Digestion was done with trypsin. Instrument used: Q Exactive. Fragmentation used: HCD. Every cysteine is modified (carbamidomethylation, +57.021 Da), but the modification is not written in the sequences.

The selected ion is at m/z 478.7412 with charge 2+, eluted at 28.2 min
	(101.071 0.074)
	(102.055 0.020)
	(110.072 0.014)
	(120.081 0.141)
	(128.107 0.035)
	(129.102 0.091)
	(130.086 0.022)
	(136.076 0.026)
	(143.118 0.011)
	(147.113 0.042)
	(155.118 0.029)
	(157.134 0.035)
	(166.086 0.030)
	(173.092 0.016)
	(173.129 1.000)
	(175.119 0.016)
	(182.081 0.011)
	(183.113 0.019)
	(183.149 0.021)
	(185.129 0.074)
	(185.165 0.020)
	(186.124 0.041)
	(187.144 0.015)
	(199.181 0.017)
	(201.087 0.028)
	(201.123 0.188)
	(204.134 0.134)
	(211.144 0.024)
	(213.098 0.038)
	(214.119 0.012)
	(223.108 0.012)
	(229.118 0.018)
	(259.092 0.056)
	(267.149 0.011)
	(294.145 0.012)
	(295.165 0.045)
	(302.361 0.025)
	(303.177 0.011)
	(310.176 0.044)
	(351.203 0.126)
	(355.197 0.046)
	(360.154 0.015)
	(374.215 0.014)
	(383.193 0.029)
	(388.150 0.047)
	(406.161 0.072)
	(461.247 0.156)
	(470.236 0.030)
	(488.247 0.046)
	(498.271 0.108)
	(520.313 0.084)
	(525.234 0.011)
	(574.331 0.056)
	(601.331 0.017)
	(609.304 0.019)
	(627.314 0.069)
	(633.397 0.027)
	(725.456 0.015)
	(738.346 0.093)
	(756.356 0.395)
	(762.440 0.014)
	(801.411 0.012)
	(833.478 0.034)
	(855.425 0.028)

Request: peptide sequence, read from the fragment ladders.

Precursor at m/z 478.7412 and 2+, hence neutral mass 955.468 Da.

The y ladder begins at 19.018 (water plus a proton) and is read from the C-terminus:
y1 147.113: +128.095 = K
y2 204.134: +57.021 = G
y3 351.203: +147.069 = F
y4 498.271: +147.068 = F
y5 627.314: +129.043 = E
y6 756.356: +129.042 = E
y7 855.425: +99.069 = V
Remaining mass between the last y ion and MH+: 101.05 = T

TVEEFFGK is the matched peptide, and its calculated mass is 955.465 Da.

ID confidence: 0.99
Peak annotations: 147.11 -> y1, 204.13 -> y2, 351.20 -> y3, 498.27 -> y4, 627.31 -> y5, 756.36 -> y6, 855.43 -> y7, 201.12 -> b2, 129.10 -> y1-H2O, 130.09 -> y1-NH3, 186.12 -> y2-H2O, 609.30 -> y5-H2O, 738.35 -> y6-H2O, 183.11 -> b2-H2O, 173.13 -> a2, 229.12 -> internal-VE, 259.09 -> internal-EE, 388.15 -> internal-EEF-H2O, 406.16 -> internal-EEF, 102.06 -> Imm-E, 120.08 -> Imm-F